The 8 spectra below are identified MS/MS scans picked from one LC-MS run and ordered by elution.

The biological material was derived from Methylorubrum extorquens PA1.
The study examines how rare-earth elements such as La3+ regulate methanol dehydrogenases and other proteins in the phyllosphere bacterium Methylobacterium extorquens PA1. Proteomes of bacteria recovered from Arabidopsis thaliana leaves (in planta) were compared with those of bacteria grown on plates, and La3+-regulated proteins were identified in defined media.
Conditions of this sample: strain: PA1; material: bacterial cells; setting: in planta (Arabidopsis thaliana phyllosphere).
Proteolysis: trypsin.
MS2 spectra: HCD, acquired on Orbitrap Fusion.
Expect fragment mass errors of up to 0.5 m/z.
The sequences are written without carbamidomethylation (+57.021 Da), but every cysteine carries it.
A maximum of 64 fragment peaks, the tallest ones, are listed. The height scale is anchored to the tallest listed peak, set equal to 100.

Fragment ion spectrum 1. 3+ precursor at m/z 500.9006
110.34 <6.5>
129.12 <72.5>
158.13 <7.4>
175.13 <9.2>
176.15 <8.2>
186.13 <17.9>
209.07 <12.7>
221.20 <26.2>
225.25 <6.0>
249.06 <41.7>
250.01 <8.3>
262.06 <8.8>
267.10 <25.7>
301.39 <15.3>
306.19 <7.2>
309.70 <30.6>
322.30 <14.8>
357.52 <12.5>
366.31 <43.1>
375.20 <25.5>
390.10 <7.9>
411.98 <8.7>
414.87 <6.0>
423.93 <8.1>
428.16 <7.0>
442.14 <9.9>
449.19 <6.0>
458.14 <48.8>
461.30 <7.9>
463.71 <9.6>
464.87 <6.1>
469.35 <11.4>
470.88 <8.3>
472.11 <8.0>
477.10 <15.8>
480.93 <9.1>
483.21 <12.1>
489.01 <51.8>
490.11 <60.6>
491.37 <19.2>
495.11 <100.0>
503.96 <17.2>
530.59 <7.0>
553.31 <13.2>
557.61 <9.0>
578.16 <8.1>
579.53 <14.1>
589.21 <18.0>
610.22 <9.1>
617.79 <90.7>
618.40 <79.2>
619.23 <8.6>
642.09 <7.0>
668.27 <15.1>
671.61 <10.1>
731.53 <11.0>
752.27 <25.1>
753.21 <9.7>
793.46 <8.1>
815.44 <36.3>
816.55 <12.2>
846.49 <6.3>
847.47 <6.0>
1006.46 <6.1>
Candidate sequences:
1) EHGGNCDIKDLSR, 99%
Calculated monoisotopic mass: 1499.6787 Da
Error: +0.9 ppm
Matched intensity: 47%
Bonds covered: 11 of 12
Fragment matches: 617.79 (y11^2+); 618.40 (y5); 490.11 (y4); 458.14 (y12^3+); 366.31 (y6^2+); 249.06 (b2-H2O); 309.70 (y5^2+); 267.10 (b2); 375.20 (y3); 589.21 (y10^2+); 503.96 (y8^2+); 477.10 (b5-H2O); 731.53 (y6); 442.14 (b8^2+); 175.13 (y1); 262.06 (y2); 619.23 (y5 iso1); 423.93 (y7^2+); 158.13 (y1-NH3); 306.19 (b3-H2O); 846.49 (y7); 1006.46 (y8); 414.87 (y7-H2O^2+)

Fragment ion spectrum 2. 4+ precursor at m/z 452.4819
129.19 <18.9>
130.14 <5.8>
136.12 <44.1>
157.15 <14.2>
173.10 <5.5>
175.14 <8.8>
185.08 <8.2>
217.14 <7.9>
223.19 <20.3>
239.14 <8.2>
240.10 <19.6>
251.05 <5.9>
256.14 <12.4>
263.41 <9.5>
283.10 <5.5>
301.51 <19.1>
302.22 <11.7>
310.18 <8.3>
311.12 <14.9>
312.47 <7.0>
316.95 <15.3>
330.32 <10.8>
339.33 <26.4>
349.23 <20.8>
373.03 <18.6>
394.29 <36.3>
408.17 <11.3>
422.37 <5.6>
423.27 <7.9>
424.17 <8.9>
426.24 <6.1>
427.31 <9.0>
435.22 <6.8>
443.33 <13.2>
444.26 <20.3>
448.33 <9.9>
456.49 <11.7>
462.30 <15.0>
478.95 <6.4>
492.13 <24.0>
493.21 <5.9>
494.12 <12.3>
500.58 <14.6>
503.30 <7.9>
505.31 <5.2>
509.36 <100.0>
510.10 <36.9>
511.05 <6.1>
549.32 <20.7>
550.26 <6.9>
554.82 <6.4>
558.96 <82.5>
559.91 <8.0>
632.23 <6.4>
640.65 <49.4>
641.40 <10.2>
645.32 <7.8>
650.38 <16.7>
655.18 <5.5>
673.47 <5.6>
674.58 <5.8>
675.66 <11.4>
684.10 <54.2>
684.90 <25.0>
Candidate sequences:
1) QQALSYVDDRKGEAAR, 99%
Calculated monoisotopic mass: 1805.9020 Da
Error: -2.0 ppm
Matched intensity: 45%
Bonds covered: 7 of 15
Fragment matches: 509.36 (y9^2+); 558.96 (y10^2+); 684.10 (y12^2+); 640.65 (y11^2+); 136.12 (immonium Y); 394.29 (y7^2+); 240.10 (b2-NH3); 311.12 (b3-NH3); 157.15 (y1-H2O); 456.49 (y12^3+); 424.17 (b4-NH3); 175.14 (y1); 310.18 (b3-H2O); 239.14 (b2-H2O); 423.27 (b4-H2O); 503.30 (y5)

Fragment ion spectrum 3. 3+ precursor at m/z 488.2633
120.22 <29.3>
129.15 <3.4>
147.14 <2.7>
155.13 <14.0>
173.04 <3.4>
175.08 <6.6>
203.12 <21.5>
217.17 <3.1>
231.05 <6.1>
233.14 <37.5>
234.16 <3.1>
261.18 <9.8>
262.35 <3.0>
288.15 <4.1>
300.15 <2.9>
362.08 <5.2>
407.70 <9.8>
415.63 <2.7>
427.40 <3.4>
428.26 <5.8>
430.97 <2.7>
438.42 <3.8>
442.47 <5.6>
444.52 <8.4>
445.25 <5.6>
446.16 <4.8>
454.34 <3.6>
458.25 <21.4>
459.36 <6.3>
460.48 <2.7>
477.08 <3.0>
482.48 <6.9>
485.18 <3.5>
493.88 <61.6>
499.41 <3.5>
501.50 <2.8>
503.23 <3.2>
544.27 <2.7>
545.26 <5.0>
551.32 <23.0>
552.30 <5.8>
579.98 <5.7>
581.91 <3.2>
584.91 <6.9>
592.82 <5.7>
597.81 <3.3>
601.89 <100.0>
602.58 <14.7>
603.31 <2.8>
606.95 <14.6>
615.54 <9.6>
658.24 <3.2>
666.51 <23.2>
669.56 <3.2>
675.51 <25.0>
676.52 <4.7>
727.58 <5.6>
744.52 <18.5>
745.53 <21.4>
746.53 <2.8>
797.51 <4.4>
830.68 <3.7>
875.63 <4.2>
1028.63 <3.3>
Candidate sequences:
1) LFTDATGAAQGVRR, 99%
Calculated monoisotopic mass: 1461.7688 Da
Error: -0.5 ppm
Matched intensity: 55%
Bonds covered: 8 of 13
Protein match: Accessory factor UbiK family protein (BK022_25400, A0A1S1P0E7)
Location: 14-27
Fragment matches: 601.89 (y12^2+); 493.88 (y10^2+); 233.14 (a2); 120.22 (immonium F); 675.51 (y13^2+); 666.51 (y13-H2O^2+); 551.32 (y11^2+); 458.25 (y9^2+); 261.18 (b2); 407.70 (y8^2+); 615.54 (y5); 175.08 (y1)

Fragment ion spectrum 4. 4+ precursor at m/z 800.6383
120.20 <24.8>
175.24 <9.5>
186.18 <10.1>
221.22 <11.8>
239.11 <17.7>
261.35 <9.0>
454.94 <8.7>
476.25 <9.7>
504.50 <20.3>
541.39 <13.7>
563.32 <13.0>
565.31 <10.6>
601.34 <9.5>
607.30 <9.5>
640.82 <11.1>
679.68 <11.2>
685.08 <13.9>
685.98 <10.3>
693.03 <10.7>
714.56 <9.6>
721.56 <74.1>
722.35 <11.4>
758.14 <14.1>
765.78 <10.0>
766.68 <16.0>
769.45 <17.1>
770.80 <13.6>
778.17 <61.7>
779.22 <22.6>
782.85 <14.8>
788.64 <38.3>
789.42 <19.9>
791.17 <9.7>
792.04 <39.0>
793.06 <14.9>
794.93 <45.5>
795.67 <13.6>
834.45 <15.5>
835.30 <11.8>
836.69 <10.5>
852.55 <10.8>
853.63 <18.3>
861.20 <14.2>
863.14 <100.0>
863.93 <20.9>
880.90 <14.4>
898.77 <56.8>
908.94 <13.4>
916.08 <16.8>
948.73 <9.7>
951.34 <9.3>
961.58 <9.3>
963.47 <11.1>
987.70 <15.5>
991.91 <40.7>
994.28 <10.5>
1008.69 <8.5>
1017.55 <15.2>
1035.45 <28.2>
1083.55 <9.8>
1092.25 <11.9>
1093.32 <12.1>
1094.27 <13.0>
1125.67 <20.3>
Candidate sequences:
1) THTSNVETFNSGEAGILGYVDEDRVVFSR, 99%
Calculated monoisotopic mass: 3198.5218 Da
Error: +0.7 ppm
Matched intensity: 46%
Bonds covered: 16 of 28
Fragment matches: 863.14 (y15^2+); 721.56 (y12^2+); 778.17 (y13^2+); 898.77 (y16^2+); 991.91 (y18^2+); 1035.45 (y19^2+); 120.20 (immonium F); 504.50 (y8^2+); 239.11 (b2); 769.45 (b7); 834.45 (y14^2+); 1017.55 (b9); 541.39 (b5); 1092.25 (y20^2+); 221.22 (b2-H2O); 963.47 (y17^2+); 852.55 (b8-H2O); 693.03 (y11^2+); 175.24 (y1); 607.30 (y5)

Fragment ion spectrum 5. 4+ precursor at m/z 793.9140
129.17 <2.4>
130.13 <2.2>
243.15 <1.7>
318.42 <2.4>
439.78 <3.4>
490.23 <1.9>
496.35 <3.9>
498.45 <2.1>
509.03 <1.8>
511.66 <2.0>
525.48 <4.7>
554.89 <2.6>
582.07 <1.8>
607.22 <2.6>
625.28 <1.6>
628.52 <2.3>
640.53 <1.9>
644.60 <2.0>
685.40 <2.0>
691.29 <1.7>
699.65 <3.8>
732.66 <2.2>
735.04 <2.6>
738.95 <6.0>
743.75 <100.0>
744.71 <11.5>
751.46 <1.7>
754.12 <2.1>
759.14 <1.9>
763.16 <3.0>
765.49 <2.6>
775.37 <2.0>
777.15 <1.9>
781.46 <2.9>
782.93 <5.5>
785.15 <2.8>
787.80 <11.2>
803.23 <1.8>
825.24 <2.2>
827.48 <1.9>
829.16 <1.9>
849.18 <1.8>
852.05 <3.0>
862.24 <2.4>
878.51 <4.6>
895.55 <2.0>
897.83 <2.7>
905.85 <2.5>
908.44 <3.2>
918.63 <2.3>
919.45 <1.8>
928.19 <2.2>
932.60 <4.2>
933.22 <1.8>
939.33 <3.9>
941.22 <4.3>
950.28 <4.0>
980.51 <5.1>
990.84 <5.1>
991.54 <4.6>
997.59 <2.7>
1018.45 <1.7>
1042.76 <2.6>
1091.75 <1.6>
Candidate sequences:
1) SDPREIELKLECEPSDLAVLQDHPLLR, 90%
Calculated monoisotopic mass: 3171.6234 Da
Error: +1.1 ppm
Matched intensity: 13%
Bonds covered: 6 of 26
Fragment matches: 787.80 (y14^2+); 738.95 (y13^2+); 991.54 (y8); 878.51 (y7); 496.35 (y8^2+); 439.78 (y7^2+); 852.05 (y15^2+); 498.45 (y4)

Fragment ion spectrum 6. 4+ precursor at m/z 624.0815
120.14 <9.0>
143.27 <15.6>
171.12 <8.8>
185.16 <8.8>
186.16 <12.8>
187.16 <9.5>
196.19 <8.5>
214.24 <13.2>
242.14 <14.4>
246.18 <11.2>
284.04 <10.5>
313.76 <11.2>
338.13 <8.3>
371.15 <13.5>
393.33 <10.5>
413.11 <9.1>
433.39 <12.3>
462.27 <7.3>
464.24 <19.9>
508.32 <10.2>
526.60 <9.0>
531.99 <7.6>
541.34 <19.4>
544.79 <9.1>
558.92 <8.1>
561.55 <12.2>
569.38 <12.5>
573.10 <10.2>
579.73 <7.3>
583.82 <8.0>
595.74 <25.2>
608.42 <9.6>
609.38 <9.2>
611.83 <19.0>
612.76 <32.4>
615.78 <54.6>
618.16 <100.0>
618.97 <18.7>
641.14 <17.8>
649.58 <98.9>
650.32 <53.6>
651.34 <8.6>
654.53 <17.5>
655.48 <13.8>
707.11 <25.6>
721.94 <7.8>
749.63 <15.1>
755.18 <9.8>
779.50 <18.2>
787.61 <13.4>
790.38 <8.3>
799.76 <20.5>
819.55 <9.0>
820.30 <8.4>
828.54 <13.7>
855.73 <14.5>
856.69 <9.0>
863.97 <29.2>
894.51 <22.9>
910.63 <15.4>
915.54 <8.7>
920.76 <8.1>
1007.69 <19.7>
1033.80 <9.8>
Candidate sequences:
1) AVLQEIIENADPDAVKAFGHEVK, 99%
Calculated monoisotopic mass: 2492.2911 Da
Error: +2.3 ppm
Matched intensity: 29%
Bonds covered: 11 of 22
Fragment matches: 649.58 (y12^2+); 863.97 (y16^2+); 707.11 (y13^2+ or b20^3+); 799.76 (y15^2+); 541.34 (b5); 654.53 (b6); 787.61 (y7); 569.38 (y5); 433.39 (y12^3+); 246.18 (y2); 284.04 (b3); 120.14 (immonium F); 171.12 (b2); 915.54 (y8); 790.38 (b15^2+ or y15-H2O^2+); 920.76 (y17^2+)

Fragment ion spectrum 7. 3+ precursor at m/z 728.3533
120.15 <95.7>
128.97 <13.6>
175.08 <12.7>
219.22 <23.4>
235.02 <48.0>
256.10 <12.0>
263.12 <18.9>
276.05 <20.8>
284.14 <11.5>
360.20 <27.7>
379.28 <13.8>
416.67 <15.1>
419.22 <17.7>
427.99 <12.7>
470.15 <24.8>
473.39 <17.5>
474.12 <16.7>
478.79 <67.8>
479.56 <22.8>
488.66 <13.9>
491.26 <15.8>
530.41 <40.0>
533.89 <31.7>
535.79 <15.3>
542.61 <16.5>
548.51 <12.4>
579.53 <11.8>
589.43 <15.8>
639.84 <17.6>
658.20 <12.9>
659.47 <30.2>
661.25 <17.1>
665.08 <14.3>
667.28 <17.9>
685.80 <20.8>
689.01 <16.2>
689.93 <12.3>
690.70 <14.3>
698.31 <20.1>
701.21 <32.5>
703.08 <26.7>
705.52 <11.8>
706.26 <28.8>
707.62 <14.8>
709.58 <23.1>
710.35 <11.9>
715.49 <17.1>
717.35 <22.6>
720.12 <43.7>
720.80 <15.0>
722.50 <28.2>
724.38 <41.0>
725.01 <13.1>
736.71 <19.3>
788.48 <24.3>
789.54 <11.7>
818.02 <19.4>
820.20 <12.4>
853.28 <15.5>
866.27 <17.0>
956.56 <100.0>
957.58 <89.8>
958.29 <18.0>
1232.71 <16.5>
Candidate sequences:
1) DFDGTAVFVFQPAEEGLGGAR, 99%
Calculated monoisotopic mass: 2182.0331 Da
Error: +2.3 ppm
Matched intensity: 35%
Bonds covered: 8 of 20
Fragment matches: 956.56 (y10); 120.15 (immonium F); 478.79 (y10^2+); 530.41 (y6); 533.89 (y11-H2O^2+); 659.47 (y7); 706.26 (b7); 722.50 (parent-H2O^3+); 360.20 (y4 or b3-H2O); 788.48 (y8); 263.12 (b2); 473.39 (y5); 175.08 (y1); 789.54 (y8 iso1)

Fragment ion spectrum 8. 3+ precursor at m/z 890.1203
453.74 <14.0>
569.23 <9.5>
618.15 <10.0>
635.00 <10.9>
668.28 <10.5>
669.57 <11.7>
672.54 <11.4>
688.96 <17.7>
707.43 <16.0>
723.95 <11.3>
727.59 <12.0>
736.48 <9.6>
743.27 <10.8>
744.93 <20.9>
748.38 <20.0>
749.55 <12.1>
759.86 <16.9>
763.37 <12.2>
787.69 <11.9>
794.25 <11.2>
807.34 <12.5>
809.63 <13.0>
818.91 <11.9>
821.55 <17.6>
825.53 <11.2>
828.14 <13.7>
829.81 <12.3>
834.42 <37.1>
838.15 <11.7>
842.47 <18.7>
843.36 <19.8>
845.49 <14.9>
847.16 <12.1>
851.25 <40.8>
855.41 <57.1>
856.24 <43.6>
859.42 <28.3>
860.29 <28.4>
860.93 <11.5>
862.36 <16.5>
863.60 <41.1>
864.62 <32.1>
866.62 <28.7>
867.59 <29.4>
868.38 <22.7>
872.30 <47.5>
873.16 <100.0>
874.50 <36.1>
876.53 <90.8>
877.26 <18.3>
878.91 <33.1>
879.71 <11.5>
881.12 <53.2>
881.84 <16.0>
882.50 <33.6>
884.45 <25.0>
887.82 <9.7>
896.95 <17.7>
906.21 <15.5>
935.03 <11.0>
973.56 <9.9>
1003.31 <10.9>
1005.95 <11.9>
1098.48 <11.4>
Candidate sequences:
1) TRPSPFGYPFLLGFDEIEQALDR, 90%
Calculated monoisotopic mass: 2667.3333 Da
Error: +2.2 ppm
Matched intensity: 7%
Bonds covered: 5 of 22
Protein match: Heat-shock protein Hsp20 (BK022_09830, A0A1S1P559)
Location: 2-24
Fragment matches: 884.45 (parent-H2O^3+); 688.96 (b12^2+); 759.86 (y13^2+); 453.74 (b8^2+); 743.27 (b7); 973.56 (y8)